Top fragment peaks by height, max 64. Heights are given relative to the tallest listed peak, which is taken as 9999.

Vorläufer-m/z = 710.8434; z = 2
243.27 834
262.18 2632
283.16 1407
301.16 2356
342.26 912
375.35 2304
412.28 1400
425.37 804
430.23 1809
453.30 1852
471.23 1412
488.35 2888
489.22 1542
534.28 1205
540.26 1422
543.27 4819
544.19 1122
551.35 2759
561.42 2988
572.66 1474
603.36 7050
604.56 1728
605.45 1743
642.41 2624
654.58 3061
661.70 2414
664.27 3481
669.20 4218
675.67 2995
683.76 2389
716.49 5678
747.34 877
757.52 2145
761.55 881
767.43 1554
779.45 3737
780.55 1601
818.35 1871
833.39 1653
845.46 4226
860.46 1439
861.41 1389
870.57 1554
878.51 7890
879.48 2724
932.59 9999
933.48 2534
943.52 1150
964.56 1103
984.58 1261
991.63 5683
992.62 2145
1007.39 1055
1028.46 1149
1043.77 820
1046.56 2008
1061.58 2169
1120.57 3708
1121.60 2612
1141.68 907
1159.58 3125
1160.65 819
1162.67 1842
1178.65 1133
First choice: (ac)-TDTESELDLISR
Confidence in the match: moderate, 80%
Also possible: another sequence or form (very weak, 20%)
Annotation: 262.18 y2; 342.26 b3-H2O; 375.35 y3; 471.23 b4-H2O; 488.35 y4; 489.22 b4; 603.36 y5; 604.56 y5 13C; 716.49 y6; 818.35 b7; 845.46 y7; 932.59 y8; 1028.46 b9-H2O; 1046.56 b9; 1061.58 y9; 1159.58 b10; 1160.65 b10 13C; 1162.67 y10

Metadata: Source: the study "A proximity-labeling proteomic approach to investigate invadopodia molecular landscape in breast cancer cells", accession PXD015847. The biological source of the sample is Homo sapiens. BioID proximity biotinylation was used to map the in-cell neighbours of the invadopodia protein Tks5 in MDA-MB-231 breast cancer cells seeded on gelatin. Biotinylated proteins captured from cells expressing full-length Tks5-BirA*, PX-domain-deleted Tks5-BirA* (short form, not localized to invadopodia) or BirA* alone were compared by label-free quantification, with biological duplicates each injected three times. The sample: strain: MDA-MB-231; material: cells; extract: avidin pulldown of biotinylated proteins. Proteins were cut into peptides with trypsin. The mass spectrometer used for acquisition was LTQ Orbitrap Velos. The fragment scans are low resolution (about ±0.5 m/z).